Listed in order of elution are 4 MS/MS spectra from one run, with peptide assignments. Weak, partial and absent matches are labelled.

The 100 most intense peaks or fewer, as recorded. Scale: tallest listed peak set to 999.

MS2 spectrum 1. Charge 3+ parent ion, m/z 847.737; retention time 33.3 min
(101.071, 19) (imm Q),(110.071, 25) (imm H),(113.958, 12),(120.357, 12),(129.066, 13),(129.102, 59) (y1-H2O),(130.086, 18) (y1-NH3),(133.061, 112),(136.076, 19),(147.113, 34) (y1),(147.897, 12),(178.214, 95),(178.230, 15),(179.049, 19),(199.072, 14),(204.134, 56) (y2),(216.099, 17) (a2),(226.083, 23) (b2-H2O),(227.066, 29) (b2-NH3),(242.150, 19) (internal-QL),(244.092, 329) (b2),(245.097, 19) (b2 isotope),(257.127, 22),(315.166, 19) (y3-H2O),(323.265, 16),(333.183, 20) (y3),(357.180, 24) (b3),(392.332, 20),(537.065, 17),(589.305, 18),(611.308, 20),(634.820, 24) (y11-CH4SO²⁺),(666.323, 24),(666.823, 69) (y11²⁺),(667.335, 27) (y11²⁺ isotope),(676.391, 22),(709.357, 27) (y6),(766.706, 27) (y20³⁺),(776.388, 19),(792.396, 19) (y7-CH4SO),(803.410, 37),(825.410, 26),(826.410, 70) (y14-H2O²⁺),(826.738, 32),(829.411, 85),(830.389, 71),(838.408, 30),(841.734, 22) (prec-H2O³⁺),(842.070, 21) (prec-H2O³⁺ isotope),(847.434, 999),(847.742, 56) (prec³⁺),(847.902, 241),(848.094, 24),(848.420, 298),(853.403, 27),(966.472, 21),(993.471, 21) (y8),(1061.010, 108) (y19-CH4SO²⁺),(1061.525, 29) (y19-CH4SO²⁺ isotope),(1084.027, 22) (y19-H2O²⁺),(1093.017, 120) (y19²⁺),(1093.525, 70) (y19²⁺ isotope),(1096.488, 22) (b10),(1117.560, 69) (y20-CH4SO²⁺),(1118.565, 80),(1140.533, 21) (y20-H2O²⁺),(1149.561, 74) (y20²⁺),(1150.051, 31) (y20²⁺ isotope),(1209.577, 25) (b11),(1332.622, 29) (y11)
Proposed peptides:
* DQLGSSFHSHLPELHM[Oxidation]FQTEGK | 80%
* DQLGSSFHSHLPELHM[Oxidation]FQTQ[Deamidated]GK | 10%
The fragments do not clearly separate these candidates.
Measured neutral mass: 2540.189 Da

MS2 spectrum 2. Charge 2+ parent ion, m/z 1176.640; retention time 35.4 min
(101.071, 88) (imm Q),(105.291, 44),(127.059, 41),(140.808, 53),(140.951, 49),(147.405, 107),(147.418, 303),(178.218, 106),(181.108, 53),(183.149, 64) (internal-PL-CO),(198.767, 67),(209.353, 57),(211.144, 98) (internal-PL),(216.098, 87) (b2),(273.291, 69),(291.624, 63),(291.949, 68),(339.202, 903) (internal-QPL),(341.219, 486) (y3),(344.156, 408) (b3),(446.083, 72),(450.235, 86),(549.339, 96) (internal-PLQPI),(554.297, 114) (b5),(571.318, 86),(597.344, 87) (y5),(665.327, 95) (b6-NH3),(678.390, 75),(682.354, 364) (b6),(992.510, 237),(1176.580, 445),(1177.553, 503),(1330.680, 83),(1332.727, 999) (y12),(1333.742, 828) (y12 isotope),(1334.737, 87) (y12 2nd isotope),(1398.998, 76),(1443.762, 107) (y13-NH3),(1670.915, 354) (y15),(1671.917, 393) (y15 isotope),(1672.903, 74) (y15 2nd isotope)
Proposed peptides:
* SQQPLQPIQPPQNLSVQQPPK | 90%
Elemental formula: C104H170N30O32
Calculated mass: 2351.2597 Da
Measured neutral mass: 2351.265 Da
Order not shown by the fragments: S1-Q2, P4-L5, P7-Q9, P10-V16, P19-K21

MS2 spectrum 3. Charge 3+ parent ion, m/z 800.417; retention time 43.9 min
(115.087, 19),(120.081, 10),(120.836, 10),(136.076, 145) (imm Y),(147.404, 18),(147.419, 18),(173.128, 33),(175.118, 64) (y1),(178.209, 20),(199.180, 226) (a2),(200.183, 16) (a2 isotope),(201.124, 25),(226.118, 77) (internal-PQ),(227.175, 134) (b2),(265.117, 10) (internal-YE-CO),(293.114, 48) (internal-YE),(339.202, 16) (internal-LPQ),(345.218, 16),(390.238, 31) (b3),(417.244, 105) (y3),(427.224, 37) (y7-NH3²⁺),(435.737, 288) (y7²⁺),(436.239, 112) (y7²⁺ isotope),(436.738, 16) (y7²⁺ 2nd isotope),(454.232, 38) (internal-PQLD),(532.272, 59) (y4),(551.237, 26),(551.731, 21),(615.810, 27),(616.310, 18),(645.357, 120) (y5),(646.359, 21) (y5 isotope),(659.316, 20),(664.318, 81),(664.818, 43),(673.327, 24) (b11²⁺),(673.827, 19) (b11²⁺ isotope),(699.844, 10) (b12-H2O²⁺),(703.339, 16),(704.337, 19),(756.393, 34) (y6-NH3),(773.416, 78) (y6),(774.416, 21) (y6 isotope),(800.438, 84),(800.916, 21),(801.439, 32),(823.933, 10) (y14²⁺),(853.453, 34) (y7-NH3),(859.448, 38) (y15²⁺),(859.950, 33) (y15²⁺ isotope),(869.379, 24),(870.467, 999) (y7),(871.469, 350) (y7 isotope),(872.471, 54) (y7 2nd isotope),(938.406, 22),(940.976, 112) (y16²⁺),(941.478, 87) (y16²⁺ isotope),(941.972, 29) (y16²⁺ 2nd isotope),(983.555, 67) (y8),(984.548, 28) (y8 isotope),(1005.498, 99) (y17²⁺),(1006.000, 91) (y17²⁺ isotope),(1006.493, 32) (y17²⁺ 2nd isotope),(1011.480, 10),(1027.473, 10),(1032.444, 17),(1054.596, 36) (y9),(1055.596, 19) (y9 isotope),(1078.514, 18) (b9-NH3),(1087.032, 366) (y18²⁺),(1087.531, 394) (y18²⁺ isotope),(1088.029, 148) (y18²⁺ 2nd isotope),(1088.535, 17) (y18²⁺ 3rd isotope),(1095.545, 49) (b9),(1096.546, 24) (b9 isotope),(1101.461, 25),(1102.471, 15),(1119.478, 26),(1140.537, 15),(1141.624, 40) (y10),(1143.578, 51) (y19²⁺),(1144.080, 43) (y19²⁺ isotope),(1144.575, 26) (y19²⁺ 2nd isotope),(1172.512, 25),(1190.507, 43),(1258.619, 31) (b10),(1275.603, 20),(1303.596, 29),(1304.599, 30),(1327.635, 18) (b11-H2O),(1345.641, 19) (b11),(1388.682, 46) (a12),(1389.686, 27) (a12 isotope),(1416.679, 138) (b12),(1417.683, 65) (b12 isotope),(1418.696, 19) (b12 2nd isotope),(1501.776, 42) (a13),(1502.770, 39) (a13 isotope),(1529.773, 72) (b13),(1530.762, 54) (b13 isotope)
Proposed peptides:
* LLYEYAREGYSALPQLDIER | 99%
Elemental formula: C109H167N27O34
Calculated mass: 2398.2169 Da
Measured neutral mass: 2398.229 Da
Order not shown by the fragments: R7-G9, I18-E19

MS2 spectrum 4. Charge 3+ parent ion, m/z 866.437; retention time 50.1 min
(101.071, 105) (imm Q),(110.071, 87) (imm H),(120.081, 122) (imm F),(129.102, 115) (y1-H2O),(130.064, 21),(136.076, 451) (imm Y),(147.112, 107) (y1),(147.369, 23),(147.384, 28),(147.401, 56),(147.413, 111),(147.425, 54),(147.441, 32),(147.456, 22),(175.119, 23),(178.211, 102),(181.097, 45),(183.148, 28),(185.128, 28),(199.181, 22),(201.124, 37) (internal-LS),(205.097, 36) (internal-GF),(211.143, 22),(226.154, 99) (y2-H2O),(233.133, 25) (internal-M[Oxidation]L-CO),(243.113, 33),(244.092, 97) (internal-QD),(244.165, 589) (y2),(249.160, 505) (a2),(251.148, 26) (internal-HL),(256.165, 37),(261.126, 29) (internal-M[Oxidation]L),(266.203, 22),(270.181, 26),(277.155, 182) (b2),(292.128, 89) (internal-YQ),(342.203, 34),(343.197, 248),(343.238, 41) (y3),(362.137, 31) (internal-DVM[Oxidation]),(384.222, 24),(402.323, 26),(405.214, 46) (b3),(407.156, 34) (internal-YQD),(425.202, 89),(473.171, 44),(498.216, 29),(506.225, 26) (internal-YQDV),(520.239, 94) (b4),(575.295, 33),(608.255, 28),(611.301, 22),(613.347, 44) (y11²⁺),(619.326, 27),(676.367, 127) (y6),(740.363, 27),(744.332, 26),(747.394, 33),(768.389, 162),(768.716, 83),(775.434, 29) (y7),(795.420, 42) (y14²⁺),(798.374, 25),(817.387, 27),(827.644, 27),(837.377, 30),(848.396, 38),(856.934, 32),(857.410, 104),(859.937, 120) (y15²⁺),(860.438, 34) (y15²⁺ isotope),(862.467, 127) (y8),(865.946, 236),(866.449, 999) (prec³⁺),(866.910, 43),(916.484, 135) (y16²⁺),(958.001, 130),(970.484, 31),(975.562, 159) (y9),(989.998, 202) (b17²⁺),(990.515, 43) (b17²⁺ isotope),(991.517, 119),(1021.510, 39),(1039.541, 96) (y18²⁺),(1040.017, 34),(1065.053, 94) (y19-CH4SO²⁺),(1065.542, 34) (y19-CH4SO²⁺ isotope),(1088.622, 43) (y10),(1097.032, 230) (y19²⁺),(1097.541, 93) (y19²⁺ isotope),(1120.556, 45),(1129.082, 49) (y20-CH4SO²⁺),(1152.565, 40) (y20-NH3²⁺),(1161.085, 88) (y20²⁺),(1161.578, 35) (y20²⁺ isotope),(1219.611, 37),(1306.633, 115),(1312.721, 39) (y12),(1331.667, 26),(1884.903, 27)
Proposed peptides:
* LYQDVM[Oxidation]LENYSHLLSVGFEVPK | 99%
Elemental formula: C119H181N27O36S
Calculated mass: 2596.2883 Da
Measured neutral mass: 2596.289 Da
Order not shown by the fragments: L1-Y2, V5-M6, N9-Y10, F18-E19

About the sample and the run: Sample conditions: run type: standard; material: synthetic tryptic peptide pool. These are HCD spectra acquired on Orbitrap Fusion ETD. Origin: chemical peptide synthesis.